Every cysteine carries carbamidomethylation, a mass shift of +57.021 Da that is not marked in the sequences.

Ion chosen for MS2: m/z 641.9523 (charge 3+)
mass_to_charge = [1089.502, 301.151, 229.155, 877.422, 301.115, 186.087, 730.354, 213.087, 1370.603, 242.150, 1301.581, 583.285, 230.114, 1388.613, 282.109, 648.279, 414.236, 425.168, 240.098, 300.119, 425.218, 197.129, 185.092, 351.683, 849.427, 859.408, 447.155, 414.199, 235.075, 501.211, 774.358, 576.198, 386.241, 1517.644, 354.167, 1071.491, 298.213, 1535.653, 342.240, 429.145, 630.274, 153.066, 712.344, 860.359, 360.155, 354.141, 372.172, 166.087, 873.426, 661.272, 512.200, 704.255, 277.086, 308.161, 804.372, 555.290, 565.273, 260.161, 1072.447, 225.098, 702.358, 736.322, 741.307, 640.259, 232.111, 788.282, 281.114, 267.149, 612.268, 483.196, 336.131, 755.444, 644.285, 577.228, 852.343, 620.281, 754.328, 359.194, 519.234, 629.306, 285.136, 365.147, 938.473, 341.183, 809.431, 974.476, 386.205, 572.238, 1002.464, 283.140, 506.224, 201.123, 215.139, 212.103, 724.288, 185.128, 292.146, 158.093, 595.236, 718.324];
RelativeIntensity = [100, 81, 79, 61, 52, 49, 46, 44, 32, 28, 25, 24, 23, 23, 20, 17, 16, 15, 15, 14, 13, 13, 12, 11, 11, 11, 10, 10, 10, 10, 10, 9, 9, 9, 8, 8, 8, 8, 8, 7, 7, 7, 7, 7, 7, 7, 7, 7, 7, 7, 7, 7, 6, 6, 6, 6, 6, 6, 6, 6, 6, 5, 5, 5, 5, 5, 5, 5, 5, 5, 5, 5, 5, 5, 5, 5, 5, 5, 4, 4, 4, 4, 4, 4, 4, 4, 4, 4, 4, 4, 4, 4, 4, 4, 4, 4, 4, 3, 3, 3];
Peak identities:
ion	m/z
y2 +QL	260.161
b3 +TKE	359.194
b5 +SH	583.285
b5++	292.146
b6 +F	730.354
b7 +F	877.422
b8 +P	974.476
b9 +D	1089.502
b11 +PD	1301.581
b12 +S	1388.613
b13 +M[Oxidation]	1535.653
y2-H2O	242.150
b3-H2O	341.183
b5-H2O	565.273
b5-H2O++	283.140
b6-H2O	712.344
b7-H2O	859.408
b9-H2O	1071.491
b12-H2O	1370.603
b13-H2O	1517.644
a5	555.290
a6	702.358
a7	849.427
internal PDS-H2O	282.109
internal PDS	300.119
internal ESH-H2O	336.131
internal ESH	354.141
internal FPD	360.155
internal PDPD	425.168
internal PDSM[Oxidation]	447.155
internal ESHF	501.211
internal PDPDS	512.200
internal SHFF	519.234
internal PDSM[Oxidation]E	576.198
internal PDSM[Oxidation]EQ	704.255
Matches:
  TKESHFFPDPDSM[Oxidation]EQL: secure
PTMs: oxidation on M13; Formula: C84H122N20O30S; Calculated monoisotopic mass: 1922.8356 Da; Mass error: -0.3 ppm; Cleavages seen: 10 of 15; Source protein: C-type lectin domain-containing protein (clec-79, Q20528); Residues: 285-300; Precursor neutral mass: 1922.835 Da

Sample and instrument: In terms of species, the sample is from Caenorhabditis elegans. Sample details: strain: syp-4::ha(ie29); gfp::cosa-1(meIs8); genotype: HA-tagged SYP-4, GFP-tagged COSA-1; material: meiotic nuclei from germline; time: young adult (48 hours after L1); medium: peptone-enriched nematode growth medium with E. coli OP50; treatment: bait: anti-HA antibody (SYP-4::HA); extract: anti-HA immunoprecipitation, in-gel digestion. The proteins had been digested by chymotrypsin.